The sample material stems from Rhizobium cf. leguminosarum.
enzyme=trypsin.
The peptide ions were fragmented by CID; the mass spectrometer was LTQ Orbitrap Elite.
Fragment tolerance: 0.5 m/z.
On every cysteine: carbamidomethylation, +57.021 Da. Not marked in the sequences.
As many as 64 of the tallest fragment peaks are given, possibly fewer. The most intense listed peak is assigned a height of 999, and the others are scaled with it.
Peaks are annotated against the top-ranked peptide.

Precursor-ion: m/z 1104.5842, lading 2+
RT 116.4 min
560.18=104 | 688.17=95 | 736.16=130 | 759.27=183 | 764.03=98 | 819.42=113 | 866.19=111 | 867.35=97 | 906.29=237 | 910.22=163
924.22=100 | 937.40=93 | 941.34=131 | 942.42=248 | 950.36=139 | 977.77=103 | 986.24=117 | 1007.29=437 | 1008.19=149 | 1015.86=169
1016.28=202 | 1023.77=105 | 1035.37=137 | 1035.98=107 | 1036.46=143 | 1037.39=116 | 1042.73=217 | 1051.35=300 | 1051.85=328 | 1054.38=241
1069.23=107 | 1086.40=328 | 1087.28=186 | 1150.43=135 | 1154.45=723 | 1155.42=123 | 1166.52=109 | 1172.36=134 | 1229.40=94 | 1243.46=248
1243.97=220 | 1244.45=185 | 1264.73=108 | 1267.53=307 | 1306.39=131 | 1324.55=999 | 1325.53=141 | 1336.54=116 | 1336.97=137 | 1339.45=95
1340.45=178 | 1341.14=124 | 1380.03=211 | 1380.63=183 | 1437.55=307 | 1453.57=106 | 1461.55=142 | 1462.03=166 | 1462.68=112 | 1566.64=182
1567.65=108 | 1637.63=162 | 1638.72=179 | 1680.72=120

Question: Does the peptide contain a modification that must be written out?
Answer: No, none to report.

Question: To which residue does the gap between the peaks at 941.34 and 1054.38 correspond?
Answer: It works out to 113.04, which fits leucine or isoleucine (L/I) (residue mass 113.08).

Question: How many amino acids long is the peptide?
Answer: Residues: 20.

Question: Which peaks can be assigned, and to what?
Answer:
* 560.18 = y(5)
* 688.17 = y(6) +Q
* 759.27 = y(7) +A
* 906.29 = y(8) +F
* 1007.29 = y(9) +T
* 1154.45 = y(10) +F
* 1267.53 = y(11) +I
* 1324.55 = y(12) +G
* 1437.55 = y(13) +I
* 1566.64 = y(14) +E
* 1680.72 = y(15) +N
* 941.34 = b(9)
* 1054.38 = b(10) +I
* 866.19 = b(8)-H2O
* 924.22 = b(9)-NH3
* 1036.46 = b(10)-H2O
* 1008.19 = y(9) M+1
* 1155.42 = y(10) M+1
* 1325.53 = y(12) M+1
* 1567.65 = y(14) M+1

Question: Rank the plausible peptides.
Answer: IEATLNEIGIFTFAQVAGWK (secure)

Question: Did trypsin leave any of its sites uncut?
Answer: No missed cleavages.

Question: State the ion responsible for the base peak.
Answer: At m/z 1324.55 the ion is y(12), which denotes the last 12 residues (GIFTFAQVAGWK), charge 1+.

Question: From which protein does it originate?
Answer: NADH-quinone oxidoreductase subunit E (ELI03_07010, A0A4Q8Y1B0, Rhizobium leguminosarum), residues 323 to 342 (shared; other genes: 12).